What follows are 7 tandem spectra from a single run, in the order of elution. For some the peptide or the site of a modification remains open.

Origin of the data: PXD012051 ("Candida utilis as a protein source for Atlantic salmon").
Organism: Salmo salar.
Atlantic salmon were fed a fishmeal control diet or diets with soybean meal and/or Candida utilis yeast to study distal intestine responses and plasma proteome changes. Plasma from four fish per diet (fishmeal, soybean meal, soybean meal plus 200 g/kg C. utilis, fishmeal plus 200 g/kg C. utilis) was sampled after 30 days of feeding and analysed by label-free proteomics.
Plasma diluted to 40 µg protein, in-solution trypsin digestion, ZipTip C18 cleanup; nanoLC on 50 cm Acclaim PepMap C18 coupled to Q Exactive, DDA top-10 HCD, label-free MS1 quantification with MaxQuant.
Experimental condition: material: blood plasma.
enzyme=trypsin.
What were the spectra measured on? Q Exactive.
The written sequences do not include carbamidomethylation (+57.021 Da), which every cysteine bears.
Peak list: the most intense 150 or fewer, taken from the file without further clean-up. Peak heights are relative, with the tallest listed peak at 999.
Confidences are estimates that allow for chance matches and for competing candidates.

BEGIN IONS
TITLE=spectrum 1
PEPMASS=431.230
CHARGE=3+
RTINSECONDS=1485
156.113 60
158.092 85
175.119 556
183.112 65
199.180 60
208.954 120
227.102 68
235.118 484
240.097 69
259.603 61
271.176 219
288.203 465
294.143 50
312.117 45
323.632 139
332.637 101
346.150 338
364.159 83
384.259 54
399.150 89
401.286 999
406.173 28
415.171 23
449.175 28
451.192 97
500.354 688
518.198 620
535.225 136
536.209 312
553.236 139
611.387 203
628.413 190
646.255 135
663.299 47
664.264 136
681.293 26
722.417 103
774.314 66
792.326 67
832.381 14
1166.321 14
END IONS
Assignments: no assignments
Peptide call: unknown

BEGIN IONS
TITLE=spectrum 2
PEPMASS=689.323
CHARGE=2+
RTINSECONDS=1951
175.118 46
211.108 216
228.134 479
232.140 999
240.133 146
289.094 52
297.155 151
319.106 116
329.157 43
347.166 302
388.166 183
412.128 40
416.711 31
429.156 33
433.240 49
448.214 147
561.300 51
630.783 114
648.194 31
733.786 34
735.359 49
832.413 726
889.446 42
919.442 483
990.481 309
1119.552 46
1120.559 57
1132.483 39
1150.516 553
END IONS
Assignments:
y1	175.118
y8	990.481
y9	1150.516
b2	228.134
b3	388.166
b9	1132.483
y10-H2O 2+	630.783
b2-NH3	211.108
Peptide call: VQCLWCLGDAR, moderate, 70%

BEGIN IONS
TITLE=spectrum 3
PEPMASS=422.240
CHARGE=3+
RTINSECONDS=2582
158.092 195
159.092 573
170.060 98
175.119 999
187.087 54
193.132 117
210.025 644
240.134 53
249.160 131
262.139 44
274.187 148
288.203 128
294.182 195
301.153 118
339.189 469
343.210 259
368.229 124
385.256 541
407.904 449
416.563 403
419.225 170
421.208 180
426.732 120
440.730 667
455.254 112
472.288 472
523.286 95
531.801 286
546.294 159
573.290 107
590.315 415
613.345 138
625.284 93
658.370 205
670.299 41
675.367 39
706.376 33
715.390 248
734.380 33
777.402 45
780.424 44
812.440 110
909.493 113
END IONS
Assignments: no assignments
Peptide call: none found

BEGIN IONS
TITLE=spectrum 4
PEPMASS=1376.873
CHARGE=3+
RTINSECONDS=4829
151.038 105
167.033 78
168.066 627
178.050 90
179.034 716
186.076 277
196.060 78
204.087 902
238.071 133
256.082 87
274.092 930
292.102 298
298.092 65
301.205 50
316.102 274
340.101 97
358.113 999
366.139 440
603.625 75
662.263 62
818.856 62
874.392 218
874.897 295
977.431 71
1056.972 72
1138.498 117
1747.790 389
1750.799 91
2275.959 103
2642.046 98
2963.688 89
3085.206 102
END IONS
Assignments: no assignments
Peptide call: unidentified

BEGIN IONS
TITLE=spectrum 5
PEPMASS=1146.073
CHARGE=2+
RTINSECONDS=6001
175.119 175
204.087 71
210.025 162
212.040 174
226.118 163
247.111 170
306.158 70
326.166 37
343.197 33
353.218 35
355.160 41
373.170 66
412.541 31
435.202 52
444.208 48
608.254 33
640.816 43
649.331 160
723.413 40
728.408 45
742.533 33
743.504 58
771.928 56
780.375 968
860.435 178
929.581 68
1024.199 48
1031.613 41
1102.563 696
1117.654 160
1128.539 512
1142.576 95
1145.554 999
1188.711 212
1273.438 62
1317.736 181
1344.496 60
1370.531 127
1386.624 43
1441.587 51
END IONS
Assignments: no assignments
Peptide call: not identified

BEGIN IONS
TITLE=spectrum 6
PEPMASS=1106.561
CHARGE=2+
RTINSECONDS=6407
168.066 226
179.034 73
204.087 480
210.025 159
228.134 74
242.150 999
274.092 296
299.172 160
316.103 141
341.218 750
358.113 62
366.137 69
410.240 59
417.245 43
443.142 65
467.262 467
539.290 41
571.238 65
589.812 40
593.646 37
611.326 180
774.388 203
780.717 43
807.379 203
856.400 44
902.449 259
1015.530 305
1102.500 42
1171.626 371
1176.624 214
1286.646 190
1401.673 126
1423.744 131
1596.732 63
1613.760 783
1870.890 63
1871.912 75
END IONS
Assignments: no assignments
Peptide call: none found

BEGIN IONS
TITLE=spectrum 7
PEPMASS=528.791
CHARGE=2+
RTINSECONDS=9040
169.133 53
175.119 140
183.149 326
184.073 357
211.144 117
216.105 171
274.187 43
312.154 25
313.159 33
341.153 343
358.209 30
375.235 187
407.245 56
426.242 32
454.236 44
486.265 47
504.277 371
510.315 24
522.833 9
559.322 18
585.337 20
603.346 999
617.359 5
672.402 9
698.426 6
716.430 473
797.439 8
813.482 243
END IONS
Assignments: no assignments
Peptide call: no confident match